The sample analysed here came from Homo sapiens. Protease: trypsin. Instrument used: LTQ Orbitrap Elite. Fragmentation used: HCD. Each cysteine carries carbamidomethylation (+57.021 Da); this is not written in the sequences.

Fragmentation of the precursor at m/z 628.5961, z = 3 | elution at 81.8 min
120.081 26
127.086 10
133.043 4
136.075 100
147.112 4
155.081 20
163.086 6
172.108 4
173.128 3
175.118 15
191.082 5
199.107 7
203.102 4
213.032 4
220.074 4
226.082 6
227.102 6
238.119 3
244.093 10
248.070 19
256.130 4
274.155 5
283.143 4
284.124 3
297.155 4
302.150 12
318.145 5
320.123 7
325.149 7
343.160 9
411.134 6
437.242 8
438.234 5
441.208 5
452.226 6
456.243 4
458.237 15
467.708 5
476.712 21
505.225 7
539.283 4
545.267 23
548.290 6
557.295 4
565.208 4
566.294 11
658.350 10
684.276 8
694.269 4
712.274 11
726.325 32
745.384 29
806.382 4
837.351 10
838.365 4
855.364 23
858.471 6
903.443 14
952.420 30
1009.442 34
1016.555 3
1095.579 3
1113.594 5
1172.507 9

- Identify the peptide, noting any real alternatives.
  SCYPGFYGPECEYVR, probability 99%

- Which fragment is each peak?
  y1	175.118
y4	566.294
y5	726.325
y6	855.364
y7	952.420
y7++	476.712
y8	1009.442
y8++	505.225
y9	1172.507
b2	248.070
b3	411.134
b5	565.208
b6	712.274
y6-H2O	837.351
y7-H2O++	467.708
b6-H2O	694.269
a2	220.074
int(PG-CO)	127.086
int(PG)	155.081
int(PE-CO)	199.107
int(PE)	227.102
int(GPE)	284.124
int(PGF)	302.150
int(YPG)	318.145
immonium F	120.081
immonium C(cam)	133.043
immonium Y	136.075

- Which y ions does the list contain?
  y1, y4, y5, y6, y7, y8 and y9.

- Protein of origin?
  P-selectin (SELP, P16109), residues 184 to 198.